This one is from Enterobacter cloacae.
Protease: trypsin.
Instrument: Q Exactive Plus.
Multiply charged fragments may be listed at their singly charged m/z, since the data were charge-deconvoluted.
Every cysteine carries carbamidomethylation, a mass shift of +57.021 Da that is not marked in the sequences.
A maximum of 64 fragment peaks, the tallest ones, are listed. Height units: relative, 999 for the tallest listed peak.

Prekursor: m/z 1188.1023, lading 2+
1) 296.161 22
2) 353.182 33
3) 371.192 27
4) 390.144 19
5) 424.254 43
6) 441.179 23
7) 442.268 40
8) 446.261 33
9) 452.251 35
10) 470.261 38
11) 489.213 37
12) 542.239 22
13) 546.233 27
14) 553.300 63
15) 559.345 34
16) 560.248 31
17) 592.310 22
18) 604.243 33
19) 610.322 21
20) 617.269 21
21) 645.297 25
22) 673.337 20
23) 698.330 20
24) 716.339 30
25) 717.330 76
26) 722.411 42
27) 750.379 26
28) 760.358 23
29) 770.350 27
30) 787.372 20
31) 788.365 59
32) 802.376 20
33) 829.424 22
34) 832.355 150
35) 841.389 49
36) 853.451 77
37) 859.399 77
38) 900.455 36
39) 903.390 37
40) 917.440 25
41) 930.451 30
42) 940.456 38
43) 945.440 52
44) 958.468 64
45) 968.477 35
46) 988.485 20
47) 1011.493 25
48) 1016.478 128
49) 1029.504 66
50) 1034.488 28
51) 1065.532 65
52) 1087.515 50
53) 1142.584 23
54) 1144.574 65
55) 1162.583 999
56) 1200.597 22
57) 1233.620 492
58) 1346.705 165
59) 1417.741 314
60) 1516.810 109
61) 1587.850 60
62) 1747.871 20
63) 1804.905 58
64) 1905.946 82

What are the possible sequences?
1. ELAGVTGCAVAIAPPDMYLDLAK: firm, 99%

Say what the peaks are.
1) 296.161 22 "b3-H2O"
2) 353.182 33 "b4-H2O"
3) 371.192 27 "b4"
4) 390.144 19 "int(TGCA)"
5) 424.254 43 "unassigned"
6) 441.179 23 "int(PPDM)"
7) 442.268 40 "a5"
8) 446.261 33 "y4"
9) 452.251 35 "b5-H2O"
10) 470.261 38 "b5"
11) 489.213 37 "unassigned"
12) 542.239 22 "unassigned"
13) 546.233 27 "unassigned"
14) 553.300 63 "b6-H2O"
15) 559.345 34 "y5"
16) 560.248 31 "unassigned"
17) 592.310 22 "unassigned"
18) 604.243 33 "int(PPDMY)"
19) 610.322 21 "b7-H2O"
20) 617.269 21 "unassigned"
21) 645.297 25 "unassigned"
22) 673.337 20 "unassigned"
23) 698.330 20 "unassigned"
24) 716.339 30 "unassigned"
25) 717.330 76 "int(PPDMYL)"
26) 722.411 42 "y6"
27) 750.379 26 "unassigned"
28) 760.358 23 "unassigned"
29) 770.350 27 "b8-H2O"
30) 787.372 20 "unassigned"
31) 788.365 59 "b8"
32) 802.376 20 "unassigned"
33) 829.424 22 "unassigned"
34) 832.355 150 "unassigned"
35) 841.389 49 "b9-H2O"
36) 853.451 77 "y7"
37) 859.399 77 "b9"
38) 900.455 36 "unassigned"
39) 903.390 37 "unassigned"
40) 917.440 25 "unassigned"
41) 930.451 30 "unassigned"
42) 940.456 38 "b10-H2O"
43) 945.440 52 "unassigned"
44) 958.468 64 "b10"
45) 968.477 35 "y8"
46) 988.485 20 "unassigned"
47) 1011.493 25 "b11-H2O"
48) 1016.478 128 "unassigned"
49) 1029.504 66 "b11"
50) 1034.488 28 "unassigned"
51) 1065.532 65 "y9"
52) 1087.515 50 "unassigned"
53) 1142.584 23 "b12"
54) 1144.574 65 "y10-H2O"
55) 1162.583 999 "y10"
56) 1200.597 22 "unassigned"
57) 1233.620 492 "y11"
58) 1346.705 165 "y12"
59) 1417.741 314 "y13"
60) 1516.810 109 "y14"
61) 1587.850 60 "y15"
62) 1747.871 20 "y16"
63) 1804.905 58 "y17"
64) 1905.946 82 "y18"